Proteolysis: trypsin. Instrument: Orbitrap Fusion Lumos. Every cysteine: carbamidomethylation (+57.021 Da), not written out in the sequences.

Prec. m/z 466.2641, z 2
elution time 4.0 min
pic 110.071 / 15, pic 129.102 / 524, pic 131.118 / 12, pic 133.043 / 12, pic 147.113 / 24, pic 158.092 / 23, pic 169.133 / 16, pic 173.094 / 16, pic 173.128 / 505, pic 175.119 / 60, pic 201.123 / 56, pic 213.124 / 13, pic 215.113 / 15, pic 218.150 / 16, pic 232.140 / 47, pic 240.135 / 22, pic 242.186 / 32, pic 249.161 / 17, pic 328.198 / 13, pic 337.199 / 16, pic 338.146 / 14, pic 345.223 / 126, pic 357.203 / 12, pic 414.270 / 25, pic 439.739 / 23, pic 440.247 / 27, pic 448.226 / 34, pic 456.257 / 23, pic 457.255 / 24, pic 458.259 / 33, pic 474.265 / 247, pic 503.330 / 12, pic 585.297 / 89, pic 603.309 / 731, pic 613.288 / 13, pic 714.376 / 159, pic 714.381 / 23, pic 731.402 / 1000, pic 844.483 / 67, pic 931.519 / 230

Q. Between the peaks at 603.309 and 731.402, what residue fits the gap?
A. The observed gap, 128.093, agrees with the residue mass of lysine (K), 128.095.

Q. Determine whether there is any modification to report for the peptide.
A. No reportable modification.

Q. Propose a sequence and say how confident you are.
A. SLKEELGR
Est. probability: 99%
Not ruled out: none close

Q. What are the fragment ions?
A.
- 158.092: y1-NH3+
- 173.128: a2+
- 175.119: y1+
- 201.123: b2+
- 215.113: y2-NH3+
- 232.140: y2+
- 242.186: internal LK
- 328.198: y3-NH3+
- 345.223: y3+
- 357.203: y6-H2O++
- 440.247: b4-H2O+
- 456.257: y4-H2O+
- 457.255: parent-H2O++
- 458.259: b4+
- 474.265: y4+
- 585.297: y5-H2O+
- 603.309: y5+
- 714.376: y6-NH3+
- 731.402: y6+
- 844.483: y7+
- 931.519: parent+

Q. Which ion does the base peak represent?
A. The ion y6+ gives the peak at m/z 731.402; it corresponds to the last 6 residues (KEELGR), charge 1+.

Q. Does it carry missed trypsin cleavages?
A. The number of missed sites is 1: after K3.